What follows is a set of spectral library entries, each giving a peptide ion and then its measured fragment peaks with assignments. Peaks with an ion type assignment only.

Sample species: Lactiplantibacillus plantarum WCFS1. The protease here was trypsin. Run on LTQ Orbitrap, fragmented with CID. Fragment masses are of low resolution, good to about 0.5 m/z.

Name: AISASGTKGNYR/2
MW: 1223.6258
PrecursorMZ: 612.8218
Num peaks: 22
254.2 3 b3-H2O
338.2 4 y2
441.9 17 y8++
452.2 5 y3
477.3 11 y9++
509.2 32 y4
510.3 2 y4 isotope
511.8 18 y10-H2O++
520.7 100 y10++
570.3 4 b7-H2O
577.3 7 y11++
603.9 55 p-H2O++
637.3 14 y5
738.3 13 y6
777.3 2 y7-H2O
795.3 31 y7
796.5 2 y7 isotope
864.3 3 y8-H2O
882.4 35 y8
883.4 2 y8 isotope
953.5 10 y9
1040.5 33 y10
Probability: 99%